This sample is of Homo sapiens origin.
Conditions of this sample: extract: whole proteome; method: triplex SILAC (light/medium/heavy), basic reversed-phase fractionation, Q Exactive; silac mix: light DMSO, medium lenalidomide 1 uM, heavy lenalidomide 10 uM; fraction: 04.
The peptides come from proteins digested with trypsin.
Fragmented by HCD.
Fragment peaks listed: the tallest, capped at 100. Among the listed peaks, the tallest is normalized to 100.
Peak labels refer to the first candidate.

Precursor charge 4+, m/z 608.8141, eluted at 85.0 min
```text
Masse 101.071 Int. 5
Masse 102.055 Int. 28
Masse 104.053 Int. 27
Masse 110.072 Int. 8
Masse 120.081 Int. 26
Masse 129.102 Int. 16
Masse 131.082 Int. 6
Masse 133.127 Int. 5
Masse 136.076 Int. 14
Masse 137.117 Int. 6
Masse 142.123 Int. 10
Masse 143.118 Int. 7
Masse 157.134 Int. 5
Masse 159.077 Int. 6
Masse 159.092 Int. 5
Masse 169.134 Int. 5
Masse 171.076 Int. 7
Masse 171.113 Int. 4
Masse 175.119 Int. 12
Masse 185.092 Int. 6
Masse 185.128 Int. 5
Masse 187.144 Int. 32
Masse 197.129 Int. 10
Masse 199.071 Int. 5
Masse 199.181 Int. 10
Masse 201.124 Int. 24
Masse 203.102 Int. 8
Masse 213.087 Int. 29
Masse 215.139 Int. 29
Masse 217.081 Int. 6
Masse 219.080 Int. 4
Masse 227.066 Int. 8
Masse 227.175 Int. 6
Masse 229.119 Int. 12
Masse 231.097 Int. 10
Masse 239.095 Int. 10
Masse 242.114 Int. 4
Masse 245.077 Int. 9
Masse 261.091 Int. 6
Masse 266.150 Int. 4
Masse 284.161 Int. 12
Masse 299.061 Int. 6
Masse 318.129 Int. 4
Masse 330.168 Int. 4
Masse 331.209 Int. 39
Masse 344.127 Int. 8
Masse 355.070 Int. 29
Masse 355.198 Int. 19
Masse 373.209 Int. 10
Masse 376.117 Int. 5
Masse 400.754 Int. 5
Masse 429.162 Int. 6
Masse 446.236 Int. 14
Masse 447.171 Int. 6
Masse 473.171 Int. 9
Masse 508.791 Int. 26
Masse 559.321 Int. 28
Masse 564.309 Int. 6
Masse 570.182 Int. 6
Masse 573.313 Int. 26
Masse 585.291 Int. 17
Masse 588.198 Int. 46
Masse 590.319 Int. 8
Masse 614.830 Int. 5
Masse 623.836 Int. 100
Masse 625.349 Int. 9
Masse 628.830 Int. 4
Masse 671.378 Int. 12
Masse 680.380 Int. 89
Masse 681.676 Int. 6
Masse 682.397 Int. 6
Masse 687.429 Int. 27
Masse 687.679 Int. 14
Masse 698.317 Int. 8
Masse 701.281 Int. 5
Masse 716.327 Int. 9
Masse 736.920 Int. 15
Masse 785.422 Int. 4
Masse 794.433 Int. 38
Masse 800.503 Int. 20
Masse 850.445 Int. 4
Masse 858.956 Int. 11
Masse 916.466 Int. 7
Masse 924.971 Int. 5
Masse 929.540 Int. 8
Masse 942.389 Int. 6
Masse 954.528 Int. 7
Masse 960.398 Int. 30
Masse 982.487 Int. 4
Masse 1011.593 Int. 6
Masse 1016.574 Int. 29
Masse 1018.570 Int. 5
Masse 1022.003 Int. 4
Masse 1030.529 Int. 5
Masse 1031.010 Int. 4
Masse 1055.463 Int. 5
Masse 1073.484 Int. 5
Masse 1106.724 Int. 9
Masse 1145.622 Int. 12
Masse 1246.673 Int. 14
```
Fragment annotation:
y1 +R 175.119
y3 +GV 331.209
y4 +D 446.236
y5 +L 559.321
y7 +IK 800.503
y7(2+) 400.754
y8 +E 929.540
y9 +S 1016.574
y9(2+) 508.791
y10 +E 1145.622
y10(2+) 573.313
y11 +T 1246.673
y11(2+) 623.836
y12(2+) +L 680.380
y13(2+) +I 736.920
y14(2+) +D 794.433
y15(2+) +E 858.956
b2 +IT 215.139
b4 +SA 373.209
b6 +PD 585.291
b7 +M 716.327
b9 +ED 960.398
b10 +I 1073.484
y10-H2O(2+) 564.309
y11-H2O(2+) 614.830
y12-H2O(2+) 671.378
y14-H2O(2+) 785.422
y15-NH3(2+) 850.445
y18-NH3(2+) 1022.003
b2-H2O 197.129
b3-H2O 284.161
b4-H2O 355.198
b7-H2O 698.317
b9-H2O 942.389
a2 187.144
int. SA-CO 131.082
int. SA 159.077
int. PD-CO 185.092
int. ES-H2O 199.071
int. IL-CO 199.181
int. DI-CO 201.124
int. TE-CO 203.102
int. PD 213.087
int. ES 217.081
int. ED-H2O 227.066
int. IL 227.175
int. DI 229.119
int. TE 231.097
int. ED 245.077
int. ME 261.091
int. TES 318.129
int. SEI 330.168
int. PDM 344.127
int. DME 376.117
int. TESE 447.171
int. PDME 473.171
int. PDMED 588.198
int. PDMEDI 701.281
imm(E) 102.055
imm(M) 104.053
Proposed sequence: ITSAPDMEDILTESEIKLDGVR
Confidence: 99%
Modifications: none; Formula: C103H174N26O39S; Precursor error: +5.0 ppm; Cleavages seen: 16 of 21; From protein: Translin-associated protein X (TSNAX, Q99598); Protein positions: 77-98; Taxon: Homo sapiens; Measured neutral mass: 2431.227 Da